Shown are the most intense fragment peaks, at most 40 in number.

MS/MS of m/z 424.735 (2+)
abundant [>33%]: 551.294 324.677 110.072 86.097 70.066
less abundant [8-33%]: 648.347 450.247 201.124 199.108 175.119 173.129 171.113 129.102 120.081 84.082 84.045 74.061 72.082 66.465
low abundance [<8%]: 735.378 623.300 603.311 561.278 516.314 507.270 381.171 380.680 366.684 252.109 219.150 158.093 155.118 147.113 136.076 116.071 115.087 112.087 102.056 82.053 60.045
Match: LSPTGAFR
How sure: 99%
Close rivals: n/a
Modifications: none
Chemical formula: C38H61N11O11
Calculated mass: 847.4552 Da
Explained intensity: 65%
Bond coverage: 5 of 7
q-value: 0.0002
Species: Paracoccus denitrificans
Observed mass: 847.455 Da
Identified fragments: Imm-S = 60.045, Imm-P = 70.066, Imm-T = 74.061, Imm-L/I = 86.097, Imm-R-17 = 112.087, Imm-F = 120.081, y1-17 = 158.093, internal PT-28 = 171.113, a2 = 173.129, y1 = 175.119, internal PT = 199.108, b2 = 201.124, y6(2+) = 324.677, y4 = 450.247, y5 = 551.294, y6 = 648.347, y7 = 735.378

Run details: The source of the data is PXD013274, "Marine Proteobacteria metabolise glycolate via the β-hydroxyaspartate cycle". Species: Paracoccus denitrificans PD1222. Sample conditions: strain: PD1222; material: cells; time: mid-exponential phase; extract: SDS lysate, tryptic peptides (SP3). Protein digestion was performed with trypsin. Analysis was carried out on Q Exactive.